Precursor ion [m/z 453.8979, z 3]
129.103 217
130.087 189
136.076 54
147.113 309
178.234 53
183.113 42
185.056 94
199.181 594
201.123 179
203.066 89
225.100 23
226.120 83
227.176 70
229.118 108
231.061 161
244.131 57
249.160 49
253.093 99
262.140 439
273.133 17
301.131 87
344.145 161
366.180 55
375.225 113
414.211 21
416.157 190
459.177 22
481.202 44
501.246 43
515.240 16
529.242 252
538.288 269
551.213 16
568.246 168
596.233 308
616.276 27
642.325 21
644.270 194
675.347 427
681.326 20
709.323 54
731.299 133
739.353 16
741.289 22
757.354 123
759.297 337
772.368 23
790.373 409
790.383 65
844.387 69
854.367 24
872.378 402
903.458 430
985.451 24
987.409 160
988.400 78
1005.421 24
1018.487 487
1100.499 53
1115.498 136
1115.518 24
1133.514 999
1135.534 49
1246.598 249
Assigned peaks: 147.113: y1 +K, 262.140: y2 +D, 375.225: y3 +I, 538.288: y4 +Y, 675.347: y5 +H, 790.373: y6 +D, 903.458: y7 +L, 1018.487: y8 +D, 1133.514: y9 +D, 1246.598: y10 +I, 227.176: b2 +II, 129.103: y1-H2O, 130.087: y1-NH3, 244.131: y2-H2O, 772.368: y6-H2O, 1115.498: y9-H2O, 199.181: a2, 201.123: int. ID-CO, 203.066: int. DD-CO, 225.100: int. DH-CO, 229.118: int. ID, 231.061: int. DD, 253.093: int. DH, 273.133: int. HY-CO, 301.131: int. HY, 344.145: int. IDD, 366.180: int. LDH, 414.211: int. HYI, 416.157: int. DHY, 481.202: int. DLDH, 529.242: int. LDHY, 136.076: Imm-Y
What it could be:
1) IIDDLDHYIDK	0.99
Molecular formula: C61H94N14O21; Explained intensity: 71%; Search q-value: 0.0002; Source protein: procollagen-proline 4-dioxygenase (LOC113497383, A0A7E5VX81); Organism: Trichoplusia ni; Neutral mass: 1358.672 Da

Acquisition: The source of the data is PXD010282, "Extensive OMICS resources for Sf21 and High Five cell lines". The study's record names Spodoptera frugiperda and Trichoplusia ni. Sample details: strain: High Five; material: cells; extract: tryptic peptides, high pH reversed-phase prefractionated; method: MaxQuant Andromeda peak list, HCD FTMS. The sample was digested using trypsin. Multiply charged fragments may be listed at their singly charged m/z, since the data were charge-deconvoluted.